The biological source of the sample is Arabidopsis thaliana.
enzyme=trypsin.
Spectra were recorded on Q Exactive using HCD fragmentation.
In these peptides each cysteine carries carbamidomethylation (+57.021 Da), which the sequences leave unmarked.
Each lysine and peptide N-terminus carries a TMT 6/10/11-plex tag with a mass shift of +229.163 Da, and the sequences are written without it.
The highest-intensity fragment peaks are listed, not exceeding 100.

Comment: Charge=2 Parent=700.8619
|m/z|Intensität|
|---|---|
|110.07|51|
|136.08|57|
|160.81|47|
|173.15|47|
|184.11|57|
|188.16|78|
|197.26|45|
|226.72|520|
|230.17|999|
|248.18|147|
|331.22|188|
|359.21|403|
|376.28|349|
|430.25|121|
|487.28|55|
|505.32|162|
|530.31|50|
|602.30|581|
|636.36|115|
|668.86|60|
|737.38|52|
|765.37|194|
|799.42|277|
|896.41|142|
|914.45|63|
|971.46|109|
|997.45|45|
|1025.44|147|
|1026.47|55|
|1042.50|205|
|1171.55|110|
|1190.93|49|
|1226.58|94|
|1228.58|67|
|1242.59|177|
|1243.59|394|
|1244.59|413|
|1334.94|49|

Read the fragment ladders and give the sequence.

With m/z 700.8619 and charge 2+, the precursor has a neutral mass of 1399.709 Da.

Series: y; read from: C-terminus; start: water plus a proton (19.018):
y1 376.28: +357.26 = K(+229.16)
y2 505.32: +129.04 = E
y3 636.36: +131.04 = M
y4 799.42: +163.06 = Y
y5 914.45: +115.03 = D
y6 971.46: +57.01 = G
y7 1042.50: +71.04 = A
The whole peptide (MH+) lies 358.22 above the last y ion, matching E with the terminal +229.16

b ladder (N-terminus first), start = proton (1.007):
b1 359.21: +358.20 = E with the terminal +229.16
b2 430.25: +71.04 = A
b4 602.30: +172.05 = a gap that could be D + G
b5 765.37: +163.07 = Y
b6 896.41: +131.04 = M
b7 1025.44: +129.03 = E
Between the last b ion and the whole peptide (MH+ - H2O): 357.27 = K(+229.16)

Record: peptide EAGDYMEK, matched; mass 1399.706 Da, calculated.

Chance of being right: 90%
Peaks accounted for: 376.28 y1, 505.32 y2, 636.36 y3, 799.42 y4, 914.45 y5, 971.46 y6, 1042.50 y7, 359.21 b1, 430.25 b2, 602.30 b4, 765.37 b5, 896.41 b6, 1025.44 b7, 331.22 a1, 737.38 a5, 997.45 a7, 136.08 Imm-Y, 230.17 tag ion